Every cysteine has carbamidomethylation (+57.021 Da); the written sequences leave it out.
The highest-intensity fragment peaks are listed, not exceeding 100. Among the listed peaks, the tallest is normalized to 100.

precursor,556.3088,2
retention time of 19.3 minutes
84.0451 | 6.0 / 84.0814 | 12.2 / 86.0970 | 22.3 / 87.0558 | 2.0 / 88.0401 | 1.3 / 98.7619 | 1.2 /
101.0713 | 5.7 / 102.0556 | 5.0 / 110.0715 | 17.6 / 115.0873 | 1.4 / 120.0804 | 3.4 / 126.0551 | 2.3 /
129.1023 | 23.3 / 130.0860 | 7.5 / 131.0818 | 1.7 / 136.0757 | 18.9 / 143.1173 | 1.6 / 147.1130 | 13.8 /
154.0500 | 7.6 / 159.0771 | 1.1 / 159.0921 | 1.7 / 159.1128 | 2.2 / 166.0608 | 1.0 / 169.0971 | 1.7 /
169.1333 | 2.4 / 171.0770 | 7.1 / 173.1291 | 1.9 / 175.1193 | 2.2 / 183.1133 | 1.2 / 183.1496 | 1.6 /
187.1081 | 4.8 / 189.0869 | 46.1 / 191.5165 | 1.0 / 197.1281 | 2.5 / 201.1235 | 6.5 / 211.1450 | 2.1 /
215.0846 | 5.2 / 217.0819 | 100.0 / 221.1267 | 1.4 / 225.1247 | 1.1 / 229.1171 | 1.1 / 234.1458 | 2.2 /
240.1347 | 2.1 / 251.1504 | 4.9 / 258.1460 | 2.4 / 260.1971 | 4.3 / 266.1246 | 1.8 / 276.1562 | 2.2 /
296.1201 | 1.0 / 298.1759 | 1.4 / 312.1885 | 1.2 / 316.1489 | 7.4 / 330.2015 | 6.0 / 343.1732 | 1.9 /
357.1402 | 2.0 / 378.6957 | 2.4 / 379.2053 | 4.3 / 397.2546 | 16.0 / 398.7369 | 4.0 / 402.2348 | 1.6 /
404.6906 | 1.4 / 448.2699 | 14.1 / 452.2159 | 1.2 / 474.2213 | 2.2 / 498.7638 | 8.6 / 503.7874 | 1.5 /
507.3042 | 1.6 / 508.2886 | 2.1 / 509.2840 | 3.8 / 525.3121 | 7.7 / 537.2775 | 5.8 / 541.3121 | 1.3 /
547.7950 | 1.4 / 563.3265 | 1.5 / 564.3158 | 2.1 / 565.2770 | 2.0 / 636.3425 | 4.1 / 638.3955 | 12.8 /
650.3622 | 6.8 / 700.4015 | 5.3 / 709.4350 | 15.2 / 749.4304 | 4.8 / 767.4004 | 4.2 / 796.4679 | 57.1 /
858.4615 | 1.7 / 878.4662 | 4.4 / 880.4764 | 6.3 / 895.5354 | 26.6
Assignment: SEVSALQHLK [firm]
Modifications: none | Formula: C48H82N14O16 | Calculated mass: 1110.6033 Da | Error: -0.2 ppm | Intensity explained: 75% | Bond coverage: 8 of 9 | Protein match: Leucine-rich repeat-containing protein 20 (LRRC20, Q8TCA0) | Taxon: Homo sapiens
Annotation:
  84.0451 immonium E-H2O
  84.0814 immonium K-NH3
  86.0970 immonium L/I
  101.0713 immonium Q
  102.0556 immonium E
  110.0715 immonium H
  129.1023 y1-H2O
  130.0860 y1-NH3
  131.0818 SA-CO internal
  147.1130 y1
  159.0771 SA internal
  159.1128 VS-CO internal
  169.0971 VS-H2O internal
  187.1081 VS internal
  189.0869 a2
  201.1235 EV-CO internal
  217.0819 b2
  229.1171 EV internal
  240.1347 VSA-H2O internal
  251.1504 HL internal
  258.1460 VSA internal
  260.1971 y2
  266.1246 QH internal
  316.1489 b3
  379.2053 LQH internal
  397.2546 y3
  398.7369 y7 2+
  448.2699 y8 2+
  474.2213 b5
  503.7874 y9-H2O 2+
  507.3042 y4-H2O
  508.2886 y4-NH3
  525.3121 y4
  547.7950 parent-NH3 2+
  638.3955 y5
  709.4350 y6
  796.4679 y7
  895.5354 y8

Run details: The origin of the sample is Homo sapiens. Deep proteome profiling of two hepatocellular carcinoma cell lines, Hep3B and MHCC97H, for the Chinese Human Proteome Project covering chromosomes 1, 8 and 20. Each cell line lysate was digested and separated into 24 fractions, and each was analysed in two technical replicates. Conditions of this sample: run type: fraction series; strain: MHCC97H; material: cells; health: hepatocellular carcinoma; method: Q Exactive, data-dependent LC-MS/MS; fraction: fraction 2. The data were collected using HCD fragmentation.